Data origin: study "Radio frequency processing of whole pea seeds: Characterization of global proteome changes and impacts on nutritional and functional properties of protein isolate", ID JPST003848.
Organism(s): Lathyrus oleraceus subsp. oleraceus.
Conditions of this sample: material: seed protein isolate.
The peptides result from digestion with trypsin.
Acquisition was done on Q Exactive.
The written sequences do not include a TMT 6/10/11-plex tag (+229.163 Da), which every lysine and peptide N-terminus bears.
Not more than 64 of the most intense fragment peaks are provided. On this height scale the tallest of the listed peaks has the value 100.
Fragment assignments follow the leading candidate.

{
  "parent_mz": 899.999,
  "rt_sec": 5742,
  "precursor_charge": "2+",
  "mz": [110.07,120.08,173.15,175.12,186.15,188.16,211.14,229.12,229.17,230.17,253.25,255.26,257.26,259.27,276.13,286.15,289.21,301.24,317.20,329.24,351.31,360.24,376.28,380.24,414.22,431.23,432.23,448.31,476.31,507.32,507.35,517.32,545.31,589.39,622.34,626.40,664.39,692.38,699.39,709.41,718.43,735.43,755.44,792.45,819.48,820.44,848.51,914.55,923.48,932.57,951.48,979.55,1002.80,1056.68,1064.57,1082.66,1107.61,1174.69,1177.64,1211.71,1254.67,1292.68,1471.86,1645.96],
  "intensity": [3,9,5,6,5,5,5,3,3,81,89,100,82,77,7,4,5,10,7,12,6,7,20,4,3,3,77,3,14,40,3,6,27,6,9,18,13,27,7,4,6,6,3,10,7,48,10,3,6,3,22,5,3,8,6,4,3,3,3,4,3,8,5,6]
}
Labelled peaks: y1 +K 376.28, y2 +M 507.32, y3 +D 622.34, y4 +L 735.43, y5 +L 848.51, y6 +M 979.55, y7 +Q 1107.61, y8 +F 1254.67, b1 +S 317.20, b2 +D 432.23, b3 +L 545.31, b4 +F 692.38, b5 +Q 820.44, b6 +M 951.48, b7 +L 1064.57, b8 +L 1177.64, b9 +D 1292.68, b2-H2O 414.22, a1 289.21, a3 517.32, a4 664.39, a5 792.45, a6 923.48, imm F 120.08, whole tag 230.17
Assignment: SDLFQMLLDMK
Confidence: 0.99
Modified residues: only the fixed ones; Molecular formula: C75[13C]8H137N15[15N]2O22S2; Share of listed intensity explained: 46%; Backbone bonds with an ion: 10 of 10; Neutral mass: 1797.983 Da; Residues whose order the peaks leave open: none